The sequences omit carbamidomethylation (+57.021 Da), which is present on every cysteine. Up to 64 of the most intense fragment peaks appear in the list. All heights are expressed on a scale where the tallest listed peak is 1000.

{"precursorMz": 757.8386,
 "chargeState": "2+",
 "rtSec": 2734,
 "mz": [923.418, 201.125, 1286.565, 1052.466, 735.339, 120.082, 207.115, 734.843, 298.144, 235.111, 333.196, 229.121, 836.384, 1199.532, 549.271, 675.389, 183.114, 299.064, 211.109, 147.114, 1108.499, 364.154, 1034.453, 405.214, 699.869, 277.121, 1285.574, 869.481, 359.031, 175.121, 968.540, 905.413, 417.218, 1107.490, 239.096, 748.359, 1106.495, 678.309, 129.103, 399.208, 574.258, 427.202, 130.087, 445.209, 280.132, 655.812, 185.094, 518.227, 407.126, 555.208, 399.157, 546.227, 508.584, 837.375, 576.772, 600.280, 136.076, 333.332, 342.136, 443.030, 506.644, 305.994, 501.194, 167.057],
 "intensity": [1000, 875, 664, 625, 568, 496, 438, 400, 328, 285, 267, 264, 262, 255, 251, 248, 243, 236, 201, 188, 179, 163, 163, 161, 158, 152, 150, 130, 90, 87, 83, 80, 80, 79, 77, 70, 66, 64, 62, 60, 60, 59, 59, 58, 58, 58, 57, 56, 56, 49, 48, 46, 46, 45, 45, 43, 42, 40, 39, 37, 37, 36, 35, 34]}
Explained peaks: F immonium = 120.08, y(1)-H2O = 129.10, y(1)-NH3 = 130.09, y(1) = 147.11, a(2) = 201.13, SF-CO internal = 207.12, b(2)-H2O = 211.11, b(2) = 229.12, SF internal = 235.11, FQ[Deamidated] internal = 277.12, b(3)-H2O = 298.14, y(2) = 333.20, SFQ[Deamidated] internal = 364.15, b(4)-H2O = 445.21, y(9)-NH3 2+ = 518.23, y(4) = 549.27, b(5)-H2O = 574.26, y(5) = 678.31, y(6) = 735.34, y(7) = 836.38, b(8) = 837.38, y(8)-H2O = 905.41, y(8) = 923.42, y(9)-H2O = 1034.45, y(9) = 1052.47, y(10) = 1199.53, y(11) = 1286.57
Suggested sequence: EVSFQ[Deamidated]STGESEWK
P(correct): 90%
Competing matches: -
Elemental formula: C66H95N15O26
Calculated mass: 1513.6573 Da
Precursor mass error: +3.5 ppm
Protein match: Complement component 1 Q subcomponent-binding protein, mitochondrial (C1QBP, Q07021)
Residues: 208-220
Neutral mass: 1513.663 Da
Residues the ladder does not order: E1-V2, S10-E11

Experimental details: The material is from Homo sapiens. The digest was prepared with trypsin. Fragmentation mode: HCD.